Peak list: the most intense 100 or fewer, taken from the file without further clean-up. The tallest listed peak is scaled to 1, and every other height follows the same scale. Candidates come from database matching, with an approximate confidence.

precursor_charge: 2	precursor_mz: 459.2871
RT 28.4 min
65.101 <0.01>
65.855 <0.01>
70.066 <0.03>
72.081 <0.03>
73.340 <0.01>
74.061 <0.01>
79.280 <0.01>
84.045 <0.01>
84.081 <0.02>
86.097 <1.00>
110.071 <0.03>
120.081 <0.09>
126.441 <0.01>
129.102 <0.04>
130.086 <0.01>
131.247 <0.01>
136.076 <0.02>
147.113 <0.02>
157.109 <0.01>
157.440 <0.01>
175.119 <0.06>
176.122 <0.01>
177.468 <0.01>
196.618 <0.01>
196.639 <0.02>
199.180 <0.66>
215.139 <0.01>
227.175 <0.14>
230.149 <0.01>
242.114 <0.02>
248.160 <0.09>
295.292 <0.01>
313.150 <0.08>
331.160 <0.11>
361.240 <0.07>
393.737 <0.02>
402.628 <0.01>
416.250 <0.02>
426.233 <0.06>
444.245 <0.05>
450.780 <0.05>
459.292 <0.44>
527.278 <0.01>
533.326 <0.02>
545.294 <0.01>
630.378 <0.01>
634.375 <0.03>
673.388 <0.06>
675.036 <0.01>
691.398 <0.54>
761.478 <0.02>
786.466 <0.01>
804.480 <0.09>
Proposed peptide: LLGTTAITK
Confidence: almost certain
Modifications: none
Molecular formula: C41H76N10O13
Calculated monoisotopic mass: 916.5593 Da
Intensity explained: 71%
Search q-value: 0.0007
Source protein: non-reducing end alpha-L-arabinofuranosidase (SMACR_03542, A0A8S9A4T6)
Location: 547-555
Organism: Sordaria macrospora
Residues the ladder does not order: T5-A6
What each peak is:
| m/z | ion |
|---|---|
| 147.113 | y1 |
| 248.160 | y2 |
| 361.240 | y3 |
| 533.326 | y5 |
| 634.375 | y6 |
| 691.398 | y7 |
| 804.480 | y8 |
| 227.175 | b2 |
| 129.102 | y1-H2O |
| 130.086 | y1-NH3 |
| 230.149 | y2-H2O |
| 673.388 | y7-H2O |
| 786.466 | y8-H2O |
| 393.737 | y8-H2O²⁺ |
| 199.180 | a2 |
| 215.139 | internal IT |
| 331.160 | internal GTTA |
| 74.061 | imm(T) |
| 84.081 | imm(K-NH3) |
| 86.097 | imm(L/I) |

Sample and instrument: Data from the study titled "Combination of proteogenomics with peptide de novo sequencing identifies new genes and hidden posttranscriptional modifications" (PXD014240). Species of origin: Sordaria macrospora. Conditions of this sample: strain: R19027 (wild type); genotype: wild type; genome: PRJNA391581; material: mycelium; time: 7 days; medium: BMM liquid medium; method: trypsin digestion, pH 8. Digestion enzyme: trypsin.